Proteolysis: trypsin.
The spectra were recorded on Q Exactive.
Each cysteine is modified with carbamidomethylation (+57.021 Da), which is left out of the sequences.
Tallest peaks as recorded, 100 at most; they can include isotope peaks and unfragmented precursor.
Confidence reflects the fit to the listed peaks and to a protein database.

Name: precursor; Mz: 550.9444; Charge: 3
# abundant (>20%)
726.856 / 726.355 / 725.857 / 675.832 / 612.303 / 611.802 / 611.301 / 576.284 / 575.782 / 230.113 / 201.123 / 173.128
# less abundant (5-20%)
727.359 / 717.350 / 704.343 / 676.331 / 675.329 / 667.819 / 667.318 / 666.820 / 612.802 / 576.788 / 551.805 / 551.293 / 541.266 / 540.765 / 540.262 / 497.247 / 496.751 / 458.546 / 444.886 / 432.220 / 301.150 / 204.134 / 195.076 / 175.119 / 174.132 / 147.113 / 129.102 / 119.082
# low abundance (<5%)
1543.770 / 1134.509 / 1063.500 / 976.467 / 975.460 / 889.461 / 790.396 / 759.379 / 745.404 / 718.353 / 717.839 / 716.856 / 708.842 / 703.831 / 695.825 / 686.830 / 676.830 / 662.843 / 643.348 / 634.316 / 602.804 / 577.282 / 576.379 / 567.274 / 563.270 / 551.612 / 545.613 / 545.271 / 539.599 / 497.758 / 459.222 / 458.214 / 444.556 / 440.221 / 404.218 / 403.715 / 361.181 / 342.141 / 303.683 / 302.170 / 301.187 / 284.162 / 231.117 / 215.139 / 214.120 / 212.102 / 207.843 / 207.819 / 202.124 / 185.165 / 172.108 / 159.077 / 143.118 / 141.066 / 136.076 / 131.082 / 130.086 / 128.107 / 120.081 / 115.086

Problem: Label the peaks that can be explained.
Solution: 175.119: y1 | 361.181: y3 | 432.220: y4 | 403.715: y7++ | 496.751: y9++ | 540.262: y10++ | 575.782: y11++ | 611.301: y12++ | 675.329: y13++ | 725.857: y14++ | 201.123: b2 | 302.170: b3 | 1063.500: b11 | 975.460: y9-NH3 | 567.274: y11-NH3++ | 666.820: y13-NH3++ | 716.856: y14-H2O++ | 717.350: y14-NH3++ | 284.162: b3-H2O | 173.128: a2 | 545.271: precursor-NH3+++ | 212.102: internal AAS-H2O | 230.113: internal AAS | 301.150: internal TQA | 120.081: F immonium | 174.132: a2 13C | 202.124: b2 13C | 231.117: internal AAS 13C | 404.218: y7++ 13C | 540.765: y10++ 13C | 541.266: y10++ 13C2 | 576.284: y11++ 13C | 576.788: y11++ 13C2 | 976.467: y9-NH3 13C

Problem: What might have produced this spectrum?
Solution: SITQAASGEAFRAGER
Probability correct: 0.99
Runners-up: -

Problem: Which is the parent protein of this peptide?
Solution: Membrane protein (VL15_33825, A0A0J5WG35, Burkholderia cepacia), residues 128 to 143; the same sequence is also encoded elsewhere (other genes: 7).

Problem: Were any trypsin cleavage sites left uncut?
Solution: Cleavage was missed after R12, for a total of 1.

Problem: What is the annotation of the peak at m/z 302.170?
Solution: Peak m/z 302.170 -> b3: the first 3 residues (SIT), charge 1+.

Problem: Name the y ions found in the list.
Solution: y1, y3, y4, y7, y9, y10, y11, y12, y13 and y14.